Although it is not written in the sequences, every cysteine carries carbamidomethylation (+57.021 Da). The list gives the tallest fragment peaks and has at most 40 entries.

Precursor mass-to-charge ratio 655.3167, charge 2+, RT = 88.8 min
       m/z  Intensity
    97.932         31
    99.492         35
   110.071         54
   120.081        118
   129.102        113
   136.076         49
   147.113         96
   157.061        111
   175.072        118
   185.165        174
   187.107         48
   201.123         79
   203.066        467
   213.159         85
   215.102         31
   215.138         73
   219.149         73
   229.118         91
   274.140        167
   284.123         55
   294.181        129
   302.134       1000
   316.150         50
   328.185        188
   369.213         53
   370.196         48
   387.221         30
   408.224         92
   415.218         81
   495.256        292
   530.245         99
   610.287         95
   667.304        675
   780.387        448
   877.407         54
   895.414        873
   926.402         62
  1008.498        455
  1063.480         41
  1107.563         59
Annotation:
y1 +K 147.113
y2 +F 294.181
y3 +N 408.224
y4 +S 495.256
y5 +D 610.287
y6 +G 667.304
y7 +L 780.387
y8 +D 895.414
y9 +L 1008.498
y10 +V 1107.563
b2 +SD 203.066
b3 +V 302.134
b4 +L 415.218
b5 +D 530.245
y1-H2O 129.102
y8-H2O 877.407
b3-H2O 284.123
a2 175.072
a3 274.140
a4 387.221
int(VL-CO) 185.165
int(DV-CO) 187.107
int(LD-CO) 201.123
int(VL) 213.159
int(DV) 215.102
int(LD) 229.118
int(DVL) 328.185
imm(F) 120.081
Putative peptide: SDVLDLGDSNFK [confident]
Modified residues: none
Molecular formula: C56H88N14O22
Explained intensity: 90%
Backbone bonds with an ion: 10 of 11
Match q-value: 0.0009
Protein match: Protein disulfide-isomerase (NEMVEDRAFT_v1g218982, A7SXD7)
Location: 18-29
Observed mass: 1308.619 Da
Peptide ends: one end was not made by the enzyme
Stretches of unproven order: S1-D2

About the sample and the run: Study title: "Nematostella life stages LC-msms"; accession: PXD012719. organism=Nematostella vectensis. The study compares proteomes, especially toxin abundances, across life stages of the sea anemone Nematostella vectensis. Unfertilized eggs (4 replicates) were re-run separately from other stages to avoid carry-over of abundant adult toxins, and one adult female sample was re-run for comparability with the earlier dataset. Cleaved with trypsin. Recorded with HCD fragmentation (instrument: Q Exactive).